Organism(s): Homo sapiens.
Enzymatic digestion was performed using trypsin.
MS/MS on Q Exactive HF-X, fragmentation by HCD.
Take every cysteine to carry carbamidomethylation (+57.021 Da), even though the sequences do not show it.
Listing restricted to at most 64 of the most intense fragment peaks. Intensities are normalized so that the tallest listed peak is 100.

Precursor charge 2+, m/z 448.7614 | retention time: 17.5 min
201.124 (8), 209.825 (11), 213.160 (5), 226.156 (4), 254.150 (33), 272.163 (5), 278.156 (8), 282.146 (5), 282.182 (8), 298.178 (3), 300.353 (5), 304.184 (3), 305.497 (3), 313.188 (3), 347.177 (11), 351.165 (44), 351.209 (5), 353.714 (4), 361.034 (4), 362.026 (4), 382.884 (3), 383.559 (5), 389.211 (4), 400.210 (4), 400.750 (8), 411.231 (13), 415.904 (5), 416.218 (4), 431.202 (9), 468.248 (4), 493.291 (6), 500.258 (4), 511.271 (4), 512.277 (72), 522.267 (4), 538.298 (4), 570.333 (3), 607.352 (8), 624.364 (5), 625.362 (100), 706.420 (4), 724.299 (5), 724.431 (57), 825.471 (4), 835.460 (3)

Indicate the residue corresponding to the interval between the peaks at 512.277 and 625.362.
The separation is 113.085, consistent with leucine or isoleucine (L/I) at residue mass 113.084.

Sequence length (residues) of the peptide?
The peptide is 8 residues long.

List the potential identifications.
ATVLTTER[Label:13C(6)], probability 0.99

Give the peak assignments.
625.362 y5+ | 512.277 y4+ | 724.431 y6+ | 254.150 b3-H2O+ | 411.231 y3+ | 607.352 y5-H2O+ | 201.124 int. TV | 272.163 b3+ | 213.160 int. VL | 353.714 y6-H2O++ | 706.420 y6-H2O+ | 825.471 y7+ | 313.188 y5++ | 304.184 y5-H2O++